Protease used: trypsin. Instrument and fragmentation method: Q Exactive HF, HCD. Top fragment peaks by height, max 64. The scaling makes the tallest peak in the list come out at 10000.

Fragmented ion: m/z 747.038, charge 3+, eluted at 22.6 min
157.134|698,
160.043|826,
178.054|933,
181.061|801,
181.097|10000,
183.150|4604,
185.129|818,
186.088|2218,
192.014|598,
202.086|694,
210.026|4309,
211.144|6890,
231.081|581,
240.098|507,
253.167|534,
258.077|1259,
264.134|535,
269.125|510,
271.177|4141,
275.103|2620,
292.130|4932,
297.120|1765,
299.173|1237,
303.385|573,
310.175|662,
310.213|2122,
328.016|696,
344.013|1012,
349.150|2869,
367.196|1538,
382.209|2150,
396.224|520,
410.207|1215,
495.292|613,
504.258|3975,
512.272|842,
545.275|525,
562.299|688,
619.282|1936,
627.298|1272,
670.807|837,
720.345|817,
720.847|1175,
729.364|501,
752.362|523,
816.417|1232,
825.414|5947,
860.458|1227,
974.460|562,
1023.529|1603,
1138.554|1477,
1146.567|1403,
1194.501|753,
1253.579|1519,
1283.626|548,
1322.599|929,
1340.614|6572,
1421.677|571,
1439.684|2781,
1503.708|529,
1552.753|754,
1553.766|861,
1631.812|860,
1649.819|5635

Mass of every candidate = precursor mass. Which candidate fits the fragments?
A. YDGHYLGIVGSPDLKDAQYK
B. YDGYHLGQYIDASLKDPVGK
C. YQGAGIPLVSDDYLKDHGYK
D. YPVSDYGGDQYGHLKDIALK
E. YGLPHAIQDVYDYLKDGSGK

The answer is C. The b and y ion matches total 1 for A, 0 for B, 19 for C, 0 for D and 0 for E.

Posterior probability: 99%
Peak identities:
  183.15 int IP-CO
  186.09 int QG
  211.14 int IP
  264.13 a2
  275.10 b2-NH3
  292.13 b2
  299.17 int GAGI
  310.18 y2
  310.21 int PLV
  349.15 b3
  367.20 y3
  504.26 y4
  512.27 y8++
  619.28 y5
  627.30 y10++
  670.81 y11++
  720.35 y12++
  720.85 y12++ 13C
  729.36 y6-H2O
  816.42 y14-H2O++
  825.41 y14++
  860.46 y7
  1023.53 y8
  1138.55 y9
  1253.58 y10
  1322.60 y11-H2O
  1340.61 y11
  1421.68 y12-H2O
  1439.68 y12
  1552.75 y13
  1553.77 y13 13C
  1631.81 y14-H2O
  1649.82 y14